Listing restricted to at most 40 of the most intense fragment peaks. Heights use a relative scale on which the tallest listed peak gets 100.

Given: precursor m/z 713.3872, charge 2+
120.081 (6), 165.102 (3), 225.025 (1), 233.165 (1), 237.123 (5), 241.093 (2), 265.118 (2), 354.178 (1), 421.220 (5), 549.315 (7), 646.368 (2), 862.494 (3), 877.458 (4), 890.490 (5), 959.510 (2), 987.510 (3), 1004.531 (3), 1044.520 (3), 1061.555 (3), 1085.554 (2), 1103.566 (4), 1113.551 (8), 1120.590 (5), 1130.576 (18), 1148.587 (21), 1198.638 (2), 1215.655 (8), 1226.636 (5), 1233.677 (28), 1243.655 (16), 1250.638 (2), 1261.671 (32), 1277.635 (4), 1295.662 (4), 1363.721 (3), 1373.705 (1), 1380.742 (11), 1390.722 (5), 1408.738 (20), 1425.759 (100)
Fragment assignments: 120.081 (imm F), 165.102 (y1+), 237.123 (a2+), 265.118 (b2+), 421.220 (b3+), 549.315 (b4+), 646.368 (b5+), 862.494 (a7+), 877.458 (y8+), 890.490 (b7+), 987.510 (b8-NH3+), 1004.531 (b8+), 1044.520 (b9-NH3+), 1061.555 (b9+), 1120.590 (a10+), 1130.576 (b10-H2O+), 1148.587 (b10+), 1233.677 (a11+), 1243.655 (b11-H2O+), 1261.671 (b11+), 1425.759 (precursor+)
Best candidate: TYRKPPFNGSIF-[Amidated] [99%]
Mods: amidation on the C-terminus
Precursor error: +2.4 ppm
Intensity explained: 76%
Backbone bonds with an ion: 9 of 11
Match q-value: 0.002
Precursor neutral mass: 1424.760 Da

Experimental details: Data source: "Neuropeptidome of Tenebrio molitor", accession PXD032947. The sample comes from Tenebrio molitor. Peptidomic survey of neuropeptides, neuropeptide-like peptides and protein hormones in the central nervous system of the mealworm beetle, combining transcriptome-based precursor prediction with mass spectrometry. This deposited run is a nanoLC-MS/MS analysis of a nervous tissue extract for peptide identification, without experimental groups. Data were acquired on peptides that had not been treated with a protease. For these measurements the instrument was Q Exactive.